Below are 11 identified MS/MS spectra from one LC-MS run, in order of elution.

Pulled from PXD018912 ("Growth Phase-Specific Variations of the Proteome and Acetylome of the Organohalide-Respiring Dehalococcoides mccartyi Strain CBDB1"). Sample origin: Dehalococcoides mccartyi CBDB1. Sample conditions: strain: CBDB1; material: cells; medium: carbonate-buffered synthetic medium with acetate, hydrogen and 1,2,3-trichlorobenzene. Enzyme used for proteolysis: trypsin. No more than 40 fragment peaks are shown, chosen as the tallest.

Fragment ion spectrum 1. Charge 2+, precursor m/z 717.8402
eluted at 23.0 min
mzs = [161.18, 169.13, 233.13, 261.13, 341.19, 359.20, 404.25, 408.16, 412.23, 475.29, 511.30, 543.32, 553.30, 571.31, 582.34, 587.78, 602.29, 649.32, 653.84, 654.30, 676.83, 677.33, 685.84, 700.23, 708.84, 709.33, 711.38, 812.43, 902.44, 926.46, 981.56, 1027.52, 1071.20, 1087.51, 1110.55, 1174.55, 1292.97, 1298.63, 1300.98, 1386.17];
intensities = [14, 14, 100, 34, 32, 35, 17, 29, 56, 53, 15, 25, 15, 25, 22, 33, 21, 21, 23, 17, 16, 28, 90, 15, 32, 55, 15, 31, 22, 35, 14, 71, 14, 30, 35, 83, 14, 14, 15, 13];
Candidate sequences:
#1 M[+15.9949]IM[+15.9949]TNTEAVAGHK, probability 99%
Labelled peaks: y3 = 341.19, y4 = 412.23, y5 = 511.30, y6 = 582.34, y7 = 711.38, y8 = 812.43, y9 = 926.46, y10 = 1027.52, y11 = 1174.55, y11^2 = 587.78, b2 = 261.13, b3 = 408.16, y11-CH4SO = 1110.55, a2 = 233.13, precursor-CH4SO^2 = 685.84, precursor-H2O^2 = 708.84, precursor-NH3^2 = 709.33
Likely interfering peptide: SLM[+15.9949]GQSNVNEPSR/2 at m/z 717.84, with y3 = 359.20, y5 = 602.29, y8 = 902.44, y10 = 1087.51

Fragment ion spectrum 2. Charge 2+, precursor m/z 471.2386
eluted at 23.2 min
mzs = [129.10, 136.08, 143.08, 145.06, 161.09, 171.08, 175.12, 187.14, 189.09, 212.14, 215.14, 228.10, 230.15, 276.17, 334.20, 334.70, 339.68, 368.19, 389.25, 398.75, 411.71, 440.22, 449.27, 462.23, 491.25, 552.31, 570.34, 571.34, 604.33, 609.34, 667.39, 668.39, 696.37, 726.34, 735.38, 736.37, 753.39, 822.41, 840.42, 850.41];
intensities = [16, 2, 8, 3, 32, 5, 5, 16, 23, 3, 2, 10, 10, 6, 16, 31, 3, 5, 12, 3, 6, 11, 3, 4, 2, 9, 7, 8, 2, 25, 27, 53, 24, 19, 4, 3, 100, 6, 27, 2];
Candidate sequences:
#1 TSGSGYLTR, probability 99%
Labelled peaks: y1 = 175.12, y2 = 276.17, y3 = 389.25, y4 = 552.31, y5 = 609.34, y6 = 696.37, y7 = 753.39, y8 = 840.42, b2 = 189.09, y6-H2O^2 = 339.68, y7-H2O = 735.38, y7-H2O^2 = 368.19, y8-H2O = 822.41, y8-H2O^2 = 411.71, b2-H2O = 171.08, b3-H2O = 228.10, a2 = 161.09, precursor-H2O^2 = 462.23, SG internal = 145.06, LT-CO internal = 187.14, LT internal = 215.14, Imm-Y = 136.08

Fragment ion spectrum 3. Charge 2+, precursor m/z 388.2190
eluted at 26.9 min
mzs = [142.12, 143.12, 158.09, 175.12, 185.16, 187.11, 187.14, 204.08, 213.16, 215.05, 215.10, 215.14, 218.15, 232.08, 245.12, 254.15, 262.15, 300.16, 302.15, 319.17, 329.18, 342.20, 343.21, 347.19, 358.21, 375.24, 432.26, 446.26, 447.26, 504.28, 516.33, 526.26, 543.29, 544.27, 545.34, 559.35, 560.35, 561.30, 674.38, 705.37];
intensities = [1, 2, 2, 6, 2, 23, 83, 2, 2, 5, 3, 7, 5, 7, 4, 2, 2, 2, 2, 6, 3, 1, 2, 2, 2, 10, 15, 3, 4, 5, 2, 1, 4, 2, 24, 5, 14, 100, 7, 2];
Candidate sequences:
#1 TLGELSR, probability 99%
Labelled peaks: y1 = 175.12, y2 = 262.15, y3 = 375.24, y4 = 504.28, y5 = 561.30, y6 = 674.38, b2 = 215.14, y1-NH3 = 158.09, y2-NH3 = 245.12, y3-NH3 = 358.21, y5-H2O = 543.29, y5-NH3 = 544.27, y6-NH3^2 = 329.18, b3-H2O = 254.15, a2 = 187.14, LGE internal = 300.16

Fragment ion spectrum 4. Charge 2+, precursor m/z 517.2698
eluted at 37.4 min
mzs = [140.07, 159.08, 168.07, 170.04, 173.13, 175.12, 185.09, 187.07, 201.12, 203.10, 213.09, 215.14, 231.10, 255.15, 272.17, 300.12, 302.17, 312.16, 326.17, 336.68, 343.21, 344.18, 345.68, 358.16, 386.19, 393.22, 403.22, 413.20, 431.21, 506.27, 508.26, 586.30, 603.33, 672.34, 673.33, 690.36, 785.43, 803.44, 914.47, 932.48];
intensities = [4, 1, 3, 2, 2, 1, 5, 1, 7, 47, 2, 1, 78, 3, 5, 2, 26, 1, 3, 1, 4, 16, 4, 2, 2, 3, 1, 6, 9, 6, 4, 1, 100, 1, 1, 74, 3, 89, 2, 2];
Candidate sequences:
#1 TELSPYAPR, probability 99%
Labelled peaks: y1 = 175.12, y2 = 272.17, y3 = 343.21, y4 = 506.27, y5 = 603.33, y5^2 = 302.17, y6 = 690.36, y6^2 = 345.68, y7 = 803.44, y8 = 932.48, b2 = 231.10, b3 = 344.18, b4 = 431.21, y2-NH3 = 255.15, y5-NH3 = 586.30, y6-H2O = 672.34, y6-NH3 = 673.33, y6-H2O^2 = 336.68, y7-H2O = 785.43, y7-H2O^2 = 393.22, y8-H2O = 914.47, b2-H2O = 213.09, b3-H2O = 326.17, b4-H2O = 413.20, a2 = 203.10, a4 = 403.22, precursor-H2O^2 = 508.26, LS-CO internal = 173.13, SP internal = 185.09, LS internal = 201.12

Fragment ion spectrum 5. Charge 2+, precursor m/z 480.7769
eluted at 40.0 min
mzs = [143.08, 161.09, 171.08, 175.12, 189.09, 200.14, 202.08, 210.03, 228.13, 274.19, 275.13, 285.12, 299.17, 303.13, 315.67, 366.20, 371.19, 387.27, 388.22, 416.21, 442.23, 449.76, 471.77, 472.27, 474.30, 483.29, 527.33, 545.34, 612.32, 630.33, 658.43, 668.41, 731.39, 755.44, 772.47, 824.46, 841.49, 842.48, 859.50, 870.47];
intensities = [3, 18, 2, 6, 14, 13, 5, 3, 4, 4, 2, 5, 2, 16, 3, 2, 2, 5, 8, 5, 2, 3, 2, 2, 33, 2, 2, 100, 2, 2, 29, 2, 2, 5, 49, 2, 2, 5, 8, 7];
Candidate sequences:
#1 TSNIASIVR, probability 99%
Labelled peaks: y1 = 175.12, y2 = 274.19, y3 = 387.27, y4 = 474.30, y5 = 545.34, y6 = 658.43, y7 = 772.47, y8 = 859.50, b2 = 189.09, b3 = 303.13, b4 = 416.21, y5-H2O = 527.33, y7-NH3 = 755.44, y8-H2O = 841.49, y8-NH3 = 842.48, b2-H2O = 171.08, b3-H2O = 285.12, a2 = 161.09, a3 = 275.13, a4 = 388.22, precursor-H2O^2 = 471.77, precursor-NH3^2 = 472.27, NI-CO internal = 200.14, SN internal = 202.08, NI internal = 228.13, NIA internal = 299.17

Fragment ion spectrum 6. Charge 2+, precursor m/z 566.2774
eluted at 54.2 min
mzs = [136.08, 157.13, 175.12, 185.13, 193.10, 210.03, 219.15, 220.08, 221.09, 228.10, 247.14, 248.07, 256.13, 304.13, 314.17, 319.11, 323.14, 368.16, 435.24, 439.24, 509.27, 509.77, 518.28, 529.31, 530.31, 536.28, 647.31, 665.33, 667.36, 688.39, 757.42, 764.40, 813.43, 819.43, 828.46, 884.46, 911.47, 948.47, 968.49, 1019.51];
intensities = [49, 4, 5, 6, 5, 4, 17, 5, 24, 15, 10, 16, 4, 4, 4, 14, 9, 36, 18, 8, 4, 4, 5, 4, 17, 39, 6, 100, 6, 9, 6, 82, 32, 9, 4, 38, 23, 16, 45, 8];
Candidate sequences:
#1 YGFVETPYR, probability 99%
Labelled peaks: y1 = 175.12, y3 = 435.24, y4 = 536.28, y5 = 665.33, y6 = 764.40, y7 = 911.47, y8 = 968.49, b2 = 221.09, b3 = 368.16, y5-H2O = 647.31, a2 = 193.10, FV-CO internal = 219.15, FV internal = 247.14, Imm-Y = 136.08

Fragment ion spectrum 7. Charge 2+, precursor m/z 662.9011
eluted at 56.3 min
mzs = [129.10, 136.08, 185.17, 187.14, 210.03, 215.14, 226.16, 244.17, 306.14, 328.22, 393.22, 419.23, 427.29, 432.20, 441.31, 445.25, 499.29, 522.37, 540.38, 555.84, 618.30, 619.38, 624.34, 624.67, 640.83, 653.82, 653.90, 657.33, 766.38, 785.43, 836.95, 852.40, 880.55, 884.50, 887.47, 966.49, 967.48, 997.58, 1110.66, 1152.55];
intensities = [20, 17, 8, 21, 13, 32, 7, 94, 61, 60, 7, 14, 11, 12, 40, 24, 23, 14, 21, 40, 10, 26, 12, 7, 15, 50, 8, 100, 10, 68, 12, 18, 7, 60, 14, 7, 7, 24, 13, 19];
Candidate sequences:
#1 TLLLVKPDGVNR, probability 99%
Labelled peaks: y4 = 445.25, y6 = 657.33, y7 = 785.43, y7^2 = 393.22, y8 = 884.50, y9 = 997.58, y9^2 = 499.29, y10 = 1110.66, y10^2 = 555.84, b2 = 215.14, b3 = 328.22, b4 = 441.31, b5 = 540.38, b8 = 880.55, b5-H2O = 522.37, a2 = 187.14, precursor-H2O^2 = 653.90, KP internal = 226.16

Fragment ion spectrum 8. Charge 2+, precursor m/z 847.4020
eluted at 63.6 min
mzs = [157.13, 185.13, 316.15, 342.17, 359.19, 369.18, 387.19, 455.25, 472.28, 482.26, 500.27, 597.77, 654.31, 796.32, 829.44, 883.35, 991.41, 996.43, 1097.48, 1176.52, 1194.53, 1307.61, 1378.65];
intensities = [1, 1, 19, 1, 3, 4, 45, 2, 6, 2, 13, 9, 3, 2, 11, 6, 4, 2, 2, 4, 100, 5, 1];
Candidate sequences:
#1 SDLAIPTISC[+57.0215]TESDGK, probability 90%
Labelled peaks: y7 = 796.32, y8 = 883.35, y9 = 996.43, y10 = 1097.48, y11 = 1194.53, y11^2 = 597.77, y12 = 1307.61, y12^2 = 654.31, y13 = 1378.65, b3 = 316.15, b4 = 387.19, b5 = 500.27, y11-H2O = 1176.52, b4-H2O = 369.18, b5-H2O = 482.26, a4 = 359.19, a5 = 472.28, LA-CO internal = 157.13, LA internal = 185.13

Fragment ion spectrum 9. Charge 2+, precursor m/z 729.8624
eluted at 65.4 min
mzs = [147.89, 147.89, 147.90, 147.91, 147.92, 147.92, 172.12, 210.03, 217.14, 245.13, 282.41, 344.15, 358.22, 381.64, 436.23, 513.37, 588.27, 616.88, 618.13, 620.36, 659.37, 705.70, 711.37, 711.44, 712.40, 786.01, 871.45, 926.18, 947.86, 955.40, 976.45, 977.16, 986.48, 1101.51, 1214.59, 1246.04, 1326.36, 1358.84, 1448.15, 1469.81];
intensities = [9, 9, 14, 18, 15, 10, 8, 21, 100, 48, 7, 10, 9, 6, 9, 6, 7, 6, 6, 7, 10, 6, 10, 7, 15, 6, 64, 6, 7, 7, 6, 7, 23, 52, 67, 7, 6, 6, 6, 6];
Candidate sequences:
#1 MILDDPDAGAEALK, probability 90%
Labelled peaks: y7 = 659.37, y9 = 871.45, y9^2 = 436.23, y10 = 986.48, y11 = 1101.51, y12 = 1214.59, b2 = 245.13, b3 = 358.22, b5 = 588.27, a2 = 217.14, LDD internal = 344.15

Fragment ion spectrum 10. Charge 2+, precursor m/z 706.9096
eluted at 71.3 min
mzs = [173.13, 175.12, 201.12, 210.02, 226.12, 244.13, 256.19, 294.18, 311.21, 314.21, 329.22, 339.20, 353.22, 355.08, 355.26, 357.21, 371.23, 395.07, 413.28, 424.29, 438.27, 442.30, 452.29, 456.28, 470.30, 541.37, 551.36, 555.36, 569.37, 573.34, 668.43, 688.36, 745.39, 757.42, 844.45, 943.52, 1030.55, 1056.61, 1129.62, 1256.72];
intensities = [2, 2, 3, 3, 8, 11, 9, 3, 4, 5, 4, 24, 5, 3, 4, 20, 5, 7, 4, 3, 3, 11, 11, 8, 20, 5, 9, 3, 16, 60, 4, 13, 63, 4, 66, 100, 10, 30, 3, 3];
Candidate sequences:
#1 GVSLIVVGDPTTVR, probability 99%
Labelled peaks: y1 = 175.12, y5 = 573.34, y6 = 688.36, y7 = 745.39, y8 = 844.45, y9 = 943.52, y10 = 1056.61, y12 = 1256.72, b3 = 244.13, b4 = 357.21, b5 = 470.30, b6 = 569.37, b7 = 668.43, b3-H2O = 226.12, b4-H2O = 339.20, b5-H2O = 452.29, b6-H2O = 551.36, a4 = 329.22, a5 = 442.30, a6 = 541.37, SL-CO internal = 173.13, SL internal = 201.12, SLI internal = 314.21, VSLI internal = 413.28

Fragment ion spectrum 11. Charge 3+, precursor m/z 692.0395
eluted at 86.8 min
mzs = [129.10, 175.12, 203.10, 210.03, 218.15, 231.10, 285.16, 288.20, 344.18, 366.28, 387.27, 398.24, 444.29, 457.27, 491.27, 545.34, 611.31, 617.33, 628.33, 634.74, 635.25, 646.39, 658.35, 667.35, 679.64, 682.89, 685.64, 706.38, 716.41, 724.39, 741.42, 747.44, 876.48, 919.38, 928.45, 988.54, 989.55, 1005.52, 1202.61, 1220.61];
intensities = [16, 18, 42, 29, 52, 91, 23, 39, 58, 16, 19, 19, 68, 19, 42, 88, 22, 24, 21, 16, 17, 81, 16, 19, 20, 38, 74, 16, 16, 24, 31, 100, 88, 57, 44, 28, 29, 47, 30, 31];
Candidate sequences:
#1 TELLNGILGGTEETTTGVIR, probability 99%
Labelled peaks: y1 = 175.12, y2 = 288.20, y3 = 387.27, y4 = 444.29, y5 = 545.34, y6 = 646.39, y7 = 747.44, y8 = 876.48, y9 = 1005.52, y12 = 1220.61, y13^2 = 667.35, b2 = 231.10, b3 = 344.18, b4 = 457.27, b6 = 628.33, b7 = 741.42, y12-H2O = 1202.61, y13-H2O^2 = 658.35, b6-NH3 = 611.31, b7-NH3 = 724.39, a2 = 203.10, LNG internal = 285.16, LLNG internal = 398.24